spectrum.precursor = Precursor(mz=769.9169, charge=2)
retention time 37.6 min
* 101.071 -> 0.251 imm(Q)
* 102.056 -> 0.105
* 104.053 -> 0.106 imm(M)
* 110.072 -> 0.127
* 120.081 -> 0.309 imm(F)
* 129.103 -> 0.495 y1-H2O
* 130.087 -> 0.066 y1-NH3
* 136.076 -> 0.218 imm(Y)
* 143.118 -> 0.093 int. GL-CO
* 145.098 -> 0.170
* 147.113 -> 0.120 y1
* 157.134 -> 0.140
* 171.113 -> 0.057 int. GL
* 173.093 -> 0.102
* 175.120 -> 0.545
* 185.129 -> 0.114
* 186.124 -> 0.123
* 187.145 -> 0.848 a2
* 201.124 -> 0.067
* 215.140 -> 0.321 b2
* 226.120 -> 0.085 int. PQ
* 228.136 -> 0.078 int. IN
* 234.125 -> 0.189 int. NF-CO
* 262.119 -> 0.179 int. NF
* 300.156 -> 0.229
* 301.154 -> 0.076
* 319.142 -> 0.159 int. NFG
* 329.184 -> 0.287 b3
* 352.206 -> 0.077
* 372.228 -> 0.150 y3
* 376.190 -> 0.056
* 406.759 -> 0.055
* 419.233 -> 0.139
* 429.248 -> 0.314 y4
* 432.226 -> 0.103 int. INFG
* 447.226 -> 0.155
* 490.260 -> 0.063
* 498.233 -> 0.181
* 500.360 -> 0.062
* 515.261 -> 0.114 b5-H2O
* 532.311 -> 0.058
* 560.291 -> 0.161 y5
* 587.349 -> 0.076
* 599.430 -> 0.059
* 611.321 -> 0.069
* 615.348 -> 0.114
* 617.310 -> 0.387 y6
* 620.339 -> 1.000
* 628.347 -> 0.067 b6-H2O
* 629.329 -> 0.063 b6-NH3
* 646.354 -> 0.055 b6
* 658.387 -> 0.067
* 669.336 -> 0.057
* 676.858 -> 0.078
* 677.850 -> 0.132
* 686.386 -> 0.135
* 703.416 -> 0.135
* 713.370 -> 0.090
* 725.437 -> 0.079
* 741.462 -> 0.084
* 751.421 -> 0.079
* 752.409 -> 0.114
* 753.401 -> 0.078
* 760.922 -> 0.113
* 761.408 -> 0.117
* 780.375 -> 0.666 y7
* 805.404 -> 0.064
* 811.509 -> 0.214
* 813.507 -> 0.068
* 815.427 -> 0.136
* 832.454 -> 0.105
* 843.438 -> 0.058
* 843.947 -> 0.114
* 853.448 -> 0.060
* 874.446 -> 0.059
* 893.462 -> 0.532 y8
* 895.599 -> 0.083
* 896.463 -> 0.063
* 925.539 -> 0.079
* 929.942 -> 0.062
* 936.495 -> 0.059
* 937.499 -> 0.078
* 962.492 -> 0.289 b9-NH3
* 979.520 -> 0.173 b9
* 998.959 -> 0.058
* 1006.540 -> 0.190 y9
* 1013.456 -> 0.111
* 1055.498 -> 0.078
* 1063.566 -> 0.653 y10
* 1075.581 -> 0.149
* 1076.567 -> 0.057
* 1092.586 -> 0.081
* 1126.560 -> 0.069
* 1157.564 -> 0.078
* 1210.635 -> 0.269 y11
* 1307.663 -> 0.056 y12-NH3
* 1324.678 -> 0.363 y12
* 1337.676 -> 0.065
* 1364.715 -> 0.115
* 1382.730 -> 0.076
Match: TINFGLIYGMGPQK
Match confidence: fairly confident
Molecular formula: C71H111N17O19S
Calculated mass: 1537.7963 Da
Precursor mass error: +14.9 ppm
Intensity explained: 53%
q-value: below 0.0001
Order taken from the database: T1-I2, P12-Q13

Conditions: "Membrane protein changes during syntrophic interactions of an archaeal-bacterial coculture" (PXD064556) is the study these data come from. Organisms in this study: Nitratidesulfovibrio vulgaris str. Hildenborough and Methanococcus maripaludis S2. Experimental condition: material: whole cells; medium: CCMA medium, anaerobic, 37 °C; time: stationary phase. Cleavage enzyme: trypsin. The peptide ions were fragmented by HCD; the mass spectrometer was Orbitrap Exploris 480.